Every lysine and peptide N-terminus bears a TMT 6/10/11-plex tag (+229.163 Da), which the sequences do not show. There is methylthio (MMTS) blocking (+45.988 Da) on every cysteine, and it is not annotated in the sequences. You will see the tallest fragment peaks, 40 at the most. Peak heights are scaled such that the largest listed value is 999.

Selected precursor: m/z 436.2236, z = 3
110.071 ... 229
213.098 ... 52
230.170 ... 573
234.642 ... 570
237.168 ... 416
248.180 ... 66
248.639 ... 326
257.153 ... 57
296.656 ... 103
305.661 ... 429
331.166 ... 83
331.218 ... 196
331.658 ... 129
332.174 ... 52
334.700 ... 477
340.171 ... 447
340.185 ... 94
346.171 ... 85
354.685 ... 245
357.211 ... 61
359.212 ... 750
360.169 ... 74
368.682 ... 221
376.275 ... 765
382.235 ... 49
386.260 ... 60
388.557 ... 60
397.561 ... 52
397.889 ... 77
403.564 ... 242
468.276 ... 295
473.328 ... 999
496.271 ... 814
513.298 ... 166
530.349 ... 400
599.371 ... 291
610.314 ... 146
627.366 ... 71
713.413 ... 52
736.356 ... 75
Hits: {"EHNS(+79.97)GPK": "99%"}
Mods: phosphorylation on S4
Molecular formula: C47[13C]8H90N13[15N]2O19P
Precursor mass error: +0.4 ppm
From protein: Succinate--CoA ligase [ADP/GDP-forming] subunit alpha, mitochondrial (Suclg1, Q9WUM5)
Protein positions: 272-278
Organism: Mus musculus
Neutral mass: 1305.649 Da
Labelled peaks:
110.071 ... 229 "immonium H"
213.098 ... 52 "?"
230.170 ... 573 "cleaved tag"
234.642 ... 570 "?"
237.168 ... 416 "y2(2+)"
248.180 ... 66 "?"
248.639 ... 326 "b2(2+)"
257.153 ... 57 "?"
296.656 ... 103 "b3-18(2+)"
305.661 ... 429 "b3(2+)"
331.166 ... 83 "?"
331.218 ... 196 "a1"
331.658 ... 129 "?"
332.174 ... 52 "?"
334.700 ... 477 "?"
340.171 ... 447 "b4-98(2+)"
340.185 ... 94 "?"
346.171 ... 85 "?"
354.685 ... 245 "?"
357.211 ... 61 "y5-98(2+)"
359.212 ... 750 "b1"
360.169 ... 74 "?"
368.682 ... 221 "b5-98(2+)"
376.275 ... 765 "y1"
382.235 ... 49 "?"
386.260 ... 60 "?"
388.557 ... 60 "?"
397.561 ... 52 "?"
397.889 ... 77 "?"
403.564 ... 242 "parent-98(3+)"
468.276 ... 295 "a2"
473.328 ... 999 "y2"
496.271 ... 814 "b2"
513.298 ... 166 "?"
530.349 ... 400 "y3"
599.371 ... 291 "y4-98"
610.314 ... 146 "b3"
627.366 ... 71 "?"
713.413 ... 52 "y5-98"
736.356 ... 75 "b5-98"

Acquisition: Taxon: Mus musculus. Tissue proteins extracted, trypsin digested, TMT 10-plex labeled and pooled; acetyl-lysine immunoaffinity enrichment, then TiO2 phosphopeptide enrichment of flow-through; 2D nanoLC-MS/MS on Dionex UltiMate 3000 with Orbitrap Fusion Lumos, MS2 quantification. Enzyme used for proteolysis: trypsin. MS/MS acquired on Orbitrap Fusion Lumos.